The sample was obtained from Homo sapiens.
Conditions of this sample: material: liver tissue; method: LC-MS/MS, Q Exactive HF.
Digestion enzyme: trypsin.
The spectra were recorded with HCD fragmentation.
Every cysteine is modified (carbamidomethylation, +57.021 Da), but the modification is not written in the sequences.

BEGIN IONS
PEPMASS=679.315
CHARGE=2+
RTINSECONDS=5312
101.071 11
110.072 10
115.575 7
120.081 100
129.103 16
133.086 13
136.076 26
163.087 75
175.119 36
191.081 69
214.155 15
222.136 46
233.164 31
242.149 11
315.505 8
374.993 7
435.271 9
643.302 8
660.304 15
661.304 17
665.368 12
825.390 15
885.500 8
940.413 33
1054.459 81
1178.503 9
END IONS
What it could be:
1) [Carbamyl]-FINDCTELFR: confident, 99%
Theoretical neutral mass: 1356.6132 Da
Explained intensity: 61%
Bonds covered: 6 of 9
Source protein: E3 UFM1-protein ligase 1 (UFL1, O94874)
Residues: 368-377
Taxon: Homo sapiens
Assignments: {"y1": 175.119, "y3": 435.271, "y6": 825.390, "y7": 940.413, "y8": 1054.459, "b1": 191.081, "a1": 163.087, "immonium F": 120.081}